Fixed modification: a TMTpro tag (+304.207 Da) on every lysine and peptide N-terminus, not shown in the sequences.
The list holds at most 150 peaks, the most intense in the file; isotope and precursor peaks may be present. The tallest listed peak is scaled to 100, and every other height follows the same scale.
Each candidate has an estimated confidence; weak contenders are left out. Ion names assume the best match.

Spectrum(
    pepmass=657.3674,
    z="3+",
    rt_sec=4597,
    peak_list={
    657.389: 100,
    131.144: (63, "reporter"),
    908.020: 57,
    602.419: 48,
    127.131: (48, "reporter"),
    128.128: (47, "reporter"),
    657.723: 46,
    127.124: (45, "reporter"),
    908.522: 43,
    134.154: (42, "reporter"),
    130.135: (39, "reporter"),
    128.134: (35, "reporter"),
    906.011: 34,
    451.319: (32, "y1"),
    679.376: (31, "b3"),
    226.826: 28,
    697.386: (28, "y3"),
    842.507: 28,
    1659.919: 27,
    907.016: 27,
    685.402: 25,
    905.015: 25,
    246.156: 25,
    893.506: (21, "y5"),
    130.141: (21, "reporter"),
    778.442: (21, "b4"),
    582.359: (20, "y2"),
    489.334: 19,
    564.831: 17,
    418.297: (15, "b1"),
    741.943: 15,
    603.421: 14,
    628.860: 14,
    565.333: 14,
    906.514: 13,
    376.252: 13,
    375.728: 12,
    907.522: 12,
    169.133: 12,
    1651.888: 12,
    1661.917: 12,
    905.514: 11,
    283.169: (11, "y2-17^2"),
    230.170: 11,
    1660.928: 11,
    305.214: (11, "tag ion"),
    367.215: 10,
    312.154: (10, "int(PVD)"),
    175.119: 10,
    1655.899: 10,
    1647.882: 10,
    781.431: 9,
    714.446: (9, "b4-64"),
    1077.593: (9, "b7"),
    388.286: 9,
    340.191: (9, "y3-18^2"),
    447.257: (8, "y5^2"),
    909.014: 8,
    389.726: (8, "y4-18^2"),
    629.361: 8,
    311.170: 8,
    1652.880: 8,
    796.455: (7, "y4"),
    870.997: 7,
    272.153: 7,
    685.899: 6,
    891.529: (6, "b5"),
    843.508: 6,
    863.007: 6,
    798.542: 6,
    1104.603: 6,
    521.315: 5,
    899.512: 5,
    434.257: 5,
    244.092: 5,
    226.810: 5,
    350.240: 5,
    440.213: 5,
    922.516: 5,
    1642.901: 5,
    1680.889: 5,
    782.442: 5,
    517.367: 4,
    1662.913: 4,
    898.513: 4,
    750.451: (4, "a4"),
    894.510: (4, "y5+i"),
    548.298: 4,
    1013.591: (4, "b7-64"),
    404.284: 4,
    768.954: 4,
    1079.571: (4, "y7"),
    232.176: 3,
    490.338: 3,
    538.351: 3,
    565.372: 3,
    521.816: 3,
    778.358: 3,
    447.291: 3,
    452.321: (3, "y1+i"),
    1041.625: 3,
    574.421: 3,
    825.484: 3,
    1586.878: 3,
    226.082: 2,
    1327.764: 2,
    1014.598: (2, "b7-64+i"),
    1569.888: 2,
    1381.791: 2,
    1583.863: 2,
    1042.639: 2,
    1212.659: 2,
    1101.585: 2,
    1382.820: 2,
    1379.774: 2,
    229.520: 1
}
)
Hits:
1) IM(+15.99)NVLGEPVDMK - very strong, 99%
Elemental formula: C74[13C]14H150N16[15N]4O25S2 | Calculated mass: 1969.0874 Da | Precursor mass error: -3.5 ppm | Share of listed intensity explained: 38% | Bond coverage: 9 of 11 | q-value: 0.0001
Probable co-eluting peptide: AILPVNEFSENK/3 at m/z 657.05, with 489.334 b2 | 602.419 b3 | 781.431 y4 | 798.542 b5 | 1041.625 b7

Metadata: Digestion protease: trypsin. Mass spectrometer used: Orbitrap Fusion Lumos.